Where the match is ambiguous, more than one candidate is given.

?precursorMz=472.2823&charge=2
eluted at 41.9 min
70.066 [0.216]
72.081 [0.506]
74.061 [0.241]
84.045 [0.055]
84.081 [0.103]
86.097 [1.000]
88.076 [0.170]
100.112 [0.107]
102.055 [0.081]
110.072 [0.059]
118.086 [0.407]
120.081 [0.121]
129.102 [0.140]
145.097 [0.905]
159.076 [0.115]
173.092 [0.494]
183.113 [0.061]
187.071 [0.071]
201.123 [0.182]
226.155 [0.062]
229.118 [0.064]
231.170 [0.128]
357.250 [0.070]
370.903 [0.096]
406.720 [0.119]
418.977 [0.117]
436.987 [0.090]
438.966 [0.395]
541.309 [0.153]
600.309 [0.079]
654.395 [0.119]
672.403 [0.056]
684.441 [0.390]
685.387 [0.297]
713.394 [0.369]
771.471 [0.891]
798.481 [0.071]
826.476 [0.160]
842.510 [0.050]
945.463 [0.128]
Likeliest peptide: TASPRSLLV, 99%
Mods: none
Chemical formula: C41H74N12O13
Theoretical neutral mass: 942.5498 Da
Error: +0.2 ppm
Source protein: Collagen alpha-2(IX) chain (COL9A2, Q14055)
Measured neutral mass: 942.550 Da
Peak annotations: immonium P = 70.07 | immonium V = 72.08 | a1 = 74.06 | immonium L/I = 86.10 | y1 = 118.09 | a2 = 145.10 | internal AS = 159.08 | b2 = 173.09 | internal SL-H2O = 183.11 | internal SL = 201.12 | y2 = 231.17 | b6 = 600.31 | y6 = 684.44 | b7 = 713.39 | y7 = 771.47 | a8 = 798.48 | b8 = 826.48 | y8 = 842.51

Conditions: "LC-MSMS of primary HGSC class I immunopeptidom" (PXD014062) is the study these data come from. organism=Homo sapiens. Recorded for this sample: material: ovarian tumor tissue; clinical group: high-grade serous ovarian carcinoma; extract: MHC class I immunoprecipitated peptides (W6/32). There was no protease digestion in this experiment. Which instrument? Q Exactive HF.